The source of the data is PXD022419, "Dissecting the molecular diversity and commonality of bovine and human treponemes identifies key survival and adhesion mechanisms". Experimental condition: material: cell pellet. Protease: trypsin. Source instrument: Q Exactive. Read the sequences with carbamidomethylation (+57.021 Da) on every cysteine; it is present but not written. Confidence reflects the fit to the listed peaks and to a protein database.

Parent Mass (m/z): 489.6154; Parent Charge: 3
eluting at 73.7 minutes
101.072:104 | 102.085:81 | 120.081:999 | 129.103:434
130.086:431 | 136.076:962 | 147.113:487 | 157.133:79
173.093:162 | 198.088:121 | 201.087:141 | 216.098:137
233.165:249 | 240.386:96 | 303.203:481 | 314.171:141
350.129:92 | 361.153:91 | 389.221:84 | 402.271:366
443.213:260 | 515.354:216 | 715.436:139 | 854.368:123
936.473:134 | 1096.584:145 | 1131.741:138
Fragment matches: 101.072 [Q immonium], 120.081 [F immonium], 129.103 [y1-H2O+], 130.086 [y1-NH3+], 136.076 [Y immonium], 147.113 [y1+], 173.093 [AE-CO internal], 198.088 [QS-H2O internal], 201.087 [AE internal], 216.098 [QS internal], 233.165 [a2+], 303.203 [y3+], 314.171 [LAE internal], 389.221 [b3+], 402.271 [y4+], 515.354 [y5+], 715.436 [y7+]
Candidate: FLQSYLAELVGVK
ID confidence: 99%
Not ruled out: none
PTMs: none | Elemental formula: C70H111N15O19 | Matched intensity: 82% | Backbone bonds with an ion: 6 of 12 | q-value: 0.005 | Protein: beta-N-acetylhexosaminidase (FUT82_07365, A0A0B7GSA8) | Protein positions: 43-55 | Order not fixed by the main ion series: F1-Q3, S4-L6, A7-E8, G11-V12